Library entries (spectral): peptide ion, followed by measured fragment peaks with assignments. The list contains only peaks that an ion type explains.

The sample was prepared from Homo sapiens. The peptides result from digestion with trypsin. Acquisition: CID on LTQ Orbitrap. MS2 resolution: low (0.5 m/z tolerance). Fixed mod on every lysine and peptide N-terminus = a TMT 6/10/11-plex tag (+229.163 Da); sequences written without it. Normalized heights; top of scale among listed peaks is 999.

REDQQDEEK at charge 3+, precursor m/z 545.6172
* 315.64 -> 999 <b3²⁺>;
* 376.20 -> 157 <y1>;
* 379.65 -> 47 <b4²⁺>;
* 443.71 -> 79 <b5²⁺>;
* 501.37 -> 811 <b6²⁺>;
* 505.39 -> 126 <y2>;
* 506.51 -> 24 <y2 M+1>;
* 630.30 -> 107 <b3 or b8²⁺>;
* 634.26 -> 421 <y3>;
* 635.32 -> 73 <y3 M+1>;
* 988.39 -> 105 <y6-NH3>;
* 989.48 -> 30 <y6-NH3 M+1>;
* 1005.40 -> 195 <y6>;
* 1006.54 -> 70 <y6 M+1>
Match probability: 99%

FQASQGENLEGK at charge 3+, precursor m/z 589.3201
* 376.11 -> 50 <y1>;
* 433.21 -> 451 <y2>;
* 434.39 -> 52 <y2 M+1>;
* 489.26 -> 76 <b7²⁺>;
* 546.52 -> 110 <b8²⁺>;
* 562.29 -> 384 <y3>;
* 563.25 -> 118 <y3 M+1>;
* 576.22 -> 48 <b3>;
* 602.95 -> 999 <b9²⁺>;
* 667.43 -> 532 <b10²⁺>;
* 675.34 -> 38 <y4>;
* 791.28 -> 39 <b5>;
* 977.44 -> 46 <b7>;
* 1091.55 -> 31 <b8>
Match probability: 99%

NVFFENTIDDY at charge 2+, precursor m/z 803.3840
* 297.12 -> 85 <y2>;
* 344.08 -> 79 <b1>;
* 412.17 -> 305 <y3>;
* 443.17 -> 162 <b2>;
* 507.29 -> 32 <y4-H2O>;
* 525.18 -> 85 <y4>;
* 590.35 -> 390 <b3>;
* 626.11 -> 131 <y5>;
* 737.40 -> 368 <b4>;
* 740.19 -> 188 <y6>;
* 741.19 -> 50 <y6 M+1>;
* 794.26 -> 346 <parent-H2O²⁺>;
* 851.37 -> 54 <y7-H2O>;
* 866.45 -> 361 <b5>;
* 867.42 -> 60 <b5 M+1>;
* 869.36 -> 218 <y7>;
* 980.48 -> 318 <b6>;
* 981.30 -> 51 <b6 M+1>;
* 1016.57 -> 374 <y8>;
* 1063.55 -> 56 <b7-H2O>;
* 1081.56 -> 324 <b7>;
* 1082.46 -> 80 <b7 M+1>;
* 1163.48 -> 204 <y9>;
* 1194.61 -> 999 <b8>;
* 1195.59 -> 156 <b8 M+1>;
* 1309.59 -> 208 <b9>;
* 1310.62 -> 51 <b9 M+1>;
* 1424.62 -> 106 <b10>
Match probability: 99%

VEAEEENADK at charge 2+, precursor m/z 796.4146
* 301.24 -> 48 <a1>;
* 329.19 -> 131 <b1>;
* 376.21 -> 692 <y1>;
* 377.02 -> 51 <y1 M+1>;
* 430.23 -> 39 <a2>;
* 458.19 -> 226 <b2>;
* 459.25 -> 29 <b2 M+1>;
* 491.23 -> 77 <y2>;
* 529.36 -> 99 <b3>;
* 530.21 -> 24 <b3 M+1>;
* 562.24 -> 70 <y3>;
* 630.35 -> 30 <a4>;
* 658.49 -> 317 <b4>;
* 676.31 -> 230 <y4>;
* 787.57 -> 410 <parent-H2O²⁺>;
* 805.40 -> 115 <y5>;
* 888.39 -> 33 <a6>;
* 916.60 -> 277 <b6>;
* 934.50 -> 214 <y6>;
* 1030.57 -> 104 <b7>;
* 1031.39 -> 20 <b7 M+1>;
* 1045.49 -> 40 <y7-H2O>;
* 1063.53 -> 129 <y7>;
* 1064.45 -> 20 <y7 M+1>;
* 1101.58 -> 111 <b8>;
* 1102.61 -> 14 <b8 M+1>;
* 1134.60 -> 262 <y8>;
* 1135.59 -> 38 <y8 M+1>;
* 1198.48 -> 18 <b9-H2O>;
* 1199.51 -> 27 <b9-NH3>;
* 1216.60 -> 999 <b9>;
* 1217.63 -> 140 <b9 M+1>;
* 1245.69 -> 54 <y9-H2O>;
* 1263.68 -> 253 <y9>;
* 1264.70 -> 26 <y9 M+1>
Match probability: 99%